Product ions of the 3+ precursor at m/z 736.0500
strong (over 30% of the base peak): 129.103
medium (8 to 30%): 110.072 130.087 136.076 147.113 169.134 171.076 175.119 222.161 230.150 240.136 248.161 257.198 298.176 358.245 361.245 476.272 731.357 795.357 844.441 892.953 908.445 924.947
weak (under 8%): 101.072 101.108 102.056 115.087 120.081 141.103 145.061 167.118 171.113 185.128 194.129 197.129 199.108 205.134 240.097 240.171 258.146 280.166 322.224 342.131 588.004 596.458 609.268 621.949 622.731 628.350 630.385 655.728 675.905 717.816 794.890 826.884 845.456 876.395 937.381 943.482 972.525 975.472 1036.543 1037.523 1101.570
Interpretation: KKTPVTEQEEKLGM[+15.9949]DDLTK (99%)
Modified residues: oxidation on M14; Precursor error: +3.8 ppm; Species: Homo sapiens
Assigned peaks:
147.113 y1
248.161 y2
361.245 y3
476.272 y4
795.357 y7
908.445 y8
1036.543 y9
826.884 y14++
924.947 y16++
975.472 y17++
257.198 b2
129.103 b2++
358.245 b3
130.087 y1-NH3
230.150 y2-H2O
731.357 y7-CH4SO
844.441 y8-CH4SO
794.890 y14-CH4SO++
892.953 y16-CH4SO++
240.171 b2-NH3
171.113 b3-NH3++
101.108 a1
169.134 internal-PV-CO
197.129 internal-PV
199.108 internal-TP
240.136 internal-EK-H2O
258.146 internal-EK
280.166 internal-TPV-H2O
298.176 internal-TPV
101.072 Q immonium
102.056 E immonium

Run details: The sample material stems from Homo sapiens. The peptides come from proteins digested with trypsin. The peptide ions were fragmented by HCD.